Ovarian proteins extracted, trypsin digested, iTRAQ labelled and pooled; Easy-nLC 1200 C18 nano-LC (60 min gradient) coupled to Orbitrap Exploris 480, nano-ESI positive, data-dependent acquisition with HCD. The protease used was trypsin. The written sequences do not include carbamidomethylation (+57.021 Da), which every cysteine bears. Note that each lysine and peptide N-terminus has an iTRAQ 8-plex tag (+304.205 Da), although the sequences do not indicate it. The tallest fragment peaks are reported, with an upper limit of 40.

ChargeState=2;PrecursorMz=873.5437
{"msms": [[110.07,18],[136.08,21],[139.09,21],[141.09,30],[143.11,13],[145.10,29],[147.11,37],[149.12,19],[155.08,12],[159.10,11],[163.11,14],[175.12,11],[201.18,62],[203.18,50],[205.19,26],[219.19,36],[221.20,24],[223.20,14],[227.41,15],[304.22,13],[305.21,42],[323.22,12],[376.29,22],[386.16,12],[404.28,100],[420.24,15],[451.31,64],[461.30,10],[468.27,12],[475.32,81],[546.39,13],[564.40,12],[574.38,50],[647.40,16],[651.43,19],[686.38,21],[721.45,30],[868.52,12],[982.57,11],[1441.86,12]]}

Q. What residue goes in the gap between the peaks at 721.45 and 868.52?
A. Subtraction gives 147.07, which matches the residue mass of phenylalanine (F) (147.07).

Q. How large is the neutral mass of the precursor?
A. Neutral mass: 1745.073 Da; formula: (m/z − 1.00728) × 2.

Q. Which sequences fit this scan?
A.
#1 VAVFFGGLSIK | near certain, 99%

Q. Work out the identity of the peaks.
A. y1 451.31 | y2 564.40 | y3 651.43 | b1 404.28 | b2 475.32 | b3 574.38 | b4 721.45 | b5 868.52 | b7 982.57 | a1 376.29 | a3 546.39 | cleaved tag 305.21

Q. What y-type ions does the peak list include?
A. y1, y2 and y3.

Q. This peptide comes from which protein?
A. Spliceosome RNA helicase DDX39B (DDX39B, A0A452DQY2), residues 145 to 155; the same sequence is also encoded elsewhere (other genes: 1).

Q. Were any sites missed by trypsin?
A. No site was missed.